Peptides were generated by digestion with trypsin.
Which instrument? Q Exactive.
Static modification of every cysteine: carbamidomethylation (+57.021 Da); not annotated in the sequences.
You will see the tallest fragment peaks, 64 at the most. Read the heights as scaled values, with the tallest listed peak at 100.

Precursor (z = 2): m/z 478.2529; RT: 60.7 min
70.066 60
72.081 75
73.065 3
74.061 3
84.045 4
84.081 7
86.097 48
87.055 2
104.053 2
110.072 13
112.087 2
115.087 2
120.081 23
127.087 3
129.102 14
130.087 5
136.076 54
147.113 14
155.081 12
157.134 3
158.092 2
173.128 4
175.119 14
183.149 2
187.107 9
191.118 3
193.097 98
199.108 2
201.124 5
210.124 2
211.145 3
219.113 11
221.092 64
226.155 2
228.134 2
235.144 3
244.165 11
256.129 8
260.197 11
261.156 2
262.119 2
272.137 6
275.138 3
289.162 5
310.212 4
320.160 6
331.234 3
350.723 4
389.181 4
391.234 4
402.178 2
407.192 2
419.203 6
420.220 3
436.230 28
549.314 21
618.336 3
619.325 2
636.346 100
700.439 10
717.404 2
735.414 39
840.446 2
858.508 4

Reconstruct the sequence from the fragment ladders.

The precursor sits at m/z 478.2529 with charge 2+, so the neutral mass is 954.491 Da.

y series, read from the C-terminus, starting from water plus a proton (19.018):
y1 175.119: +156.101 = R
y2 289.162: +114.043 = N
y3 436.230: +147.068 = F
y4 549.314: +113.084 = L/I
y5 636.346: +87.032 = S
y6 735.414: +99.068 = V
Last y -> MH+ (whole peptide): 220.08 = a gap (could be G + Y, in either order)

b series | from N-terminus | start H+ (1.007):
b2 221.092: +220.085 = a gap (could be G + Y, in either order)
b3 320.160: +99.068 = V
b4 407.192: +87.032 = S

Reading, N- to C-terminus: <gap 220.085>VSLFNR (unresolved stretches are given as masses). L stands for leucine or isoleucine, which have the same mass.

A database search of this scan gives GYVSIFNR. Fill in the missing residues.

GY accounts for the 220.085 gap (calc. 220.085).
Calculated mass 954.492 Da; observed 954.491 Da.

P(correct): 0.99
Fragment assignments: 636.35 y5; 193.10 a2; 72.08 imm V; 221.09 b2; 136.08 imm Y; 86.10 imm L/I; 735.41 y6; 436.23 y3; 120.08 imm F; 549.31 y4; 175.12 y1; 187.11 internal VS; 320.16 b3; 419.20 y3-NH3; 272.14 y2-NH3; 201.12 internal SI; 289.16 y2; 389.18 b4-H2O; 173.13 internal SI-CO; 618.34 y5-H2O; 158.09 y1-NH3; 619.33 y5-NH3; 112.09 imm R-NH3; 262.12 internal FN; 87.06 imm N; 717.40 y6-H2O; 407.19 b4